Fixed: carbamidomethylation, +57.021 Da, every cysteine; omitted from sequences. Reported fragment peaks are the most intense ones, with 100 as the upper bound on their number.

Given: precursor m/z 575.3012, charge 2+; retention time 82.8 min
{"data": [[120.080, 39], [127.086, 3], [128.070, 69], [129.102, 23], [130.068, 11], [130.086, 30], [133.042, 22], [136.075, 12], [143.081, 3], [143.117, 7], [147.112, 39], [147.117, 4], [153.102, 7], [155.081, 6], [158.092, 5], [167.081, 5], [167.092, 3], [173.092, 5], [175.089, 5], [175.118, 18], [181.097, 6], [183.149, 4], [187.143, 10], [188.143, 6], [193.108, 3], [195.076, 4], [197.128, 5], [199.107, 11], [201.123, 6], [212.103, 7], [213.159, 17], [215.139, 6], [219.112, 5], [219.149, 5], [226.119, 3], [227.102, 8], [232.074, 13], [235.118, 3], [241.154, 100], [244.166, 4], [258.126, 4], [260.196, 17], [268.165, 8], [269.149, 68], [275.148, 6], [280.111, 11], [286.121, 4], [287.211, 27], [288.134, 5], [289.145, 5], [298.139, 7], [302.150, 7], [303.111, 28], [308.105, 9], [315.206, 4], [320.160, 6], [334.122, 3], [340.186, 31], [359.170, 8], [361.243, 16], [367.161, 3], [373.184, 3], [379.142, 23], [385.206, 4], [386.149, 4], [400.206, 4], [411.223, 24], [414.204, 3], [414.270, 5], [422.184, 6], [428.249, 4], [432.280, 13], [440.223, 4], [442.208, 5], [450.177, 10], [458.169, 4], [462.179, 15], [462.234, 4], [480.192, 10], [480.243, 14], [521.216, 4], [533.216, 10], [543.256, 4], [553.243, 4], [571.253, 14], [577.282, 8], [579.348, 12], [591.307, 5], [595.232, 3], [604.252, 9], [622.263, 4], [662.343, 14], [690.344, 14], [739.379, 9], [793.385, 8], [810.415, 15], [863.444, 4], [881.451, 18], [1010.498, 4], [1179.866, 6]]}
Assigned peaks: 120.080 -> immonium F; 129.102 -> y1-H2O; 130.086 -> y1-NH3; 133.042 -> immonium C(cam); 143.081 -> internal AA; 147.112 -> y1; 155.081 -> internal AT-H2O; 173.092 -> internal AT; 187.143 -> internal TI-CO; 197.128 -> internal TI-H2O; 215.139 -> internal TI; 219.112 -> internal FA; 232.074 -> internal AC; 241.154 -> a2; 260.196 -> y2; 269.149 -> b2; 280.111 -> internal CF-CO; 302.150 -> internal FAT-H2O; 303.111 -> internal AAC; 308.105 -> internal CF; 320.160 -> internal FAT; 340.186 -> b3; 361.243 -> y3; 379.142 -> internal ACF; 411.223 -> b4; 414.270 -> y4-H2O; 432.280 -> y4; 450.177 -> internal AACF; 480.192 -> internal CFAT; 543.256 -> a5; 553.243 -> b5-H2O; 571.253 -> b5; 579.348 -> y5; 739.379 -> y6; 793.385 -> y7-NH3; 810.415 -> y7; 863.444 -> y8-H2O; 881.451 -> y8; 1010.498 -> y9
Proposed sequence: (+26)-IEAACFATIK
Match confidence: fairly confident
Monoisotopic mass: 1148.5900 Da; Explained intensity: 59%; Backbone bonds with an ion: 9 of 9; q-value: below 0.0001; Protein match: Isocitrate dehydrogenase [NAD] subunit alpha, mitochondrial (IDH3A, P50213); Position in protein: 327-336; Protein's organism: Homo sapiens; Observed mass: 1148.588 Da; Stretches of unproven order: none

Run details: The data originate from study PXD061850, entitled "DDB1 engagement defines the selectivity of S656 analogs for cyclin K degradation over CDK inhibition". Biological source: Homo sapiens. The sample: strain: OCI-AML5; material: cells. The peptides come from proteins digested with trypsin. Instrument used: Q Exactive HF. Fragmentation used: HCD.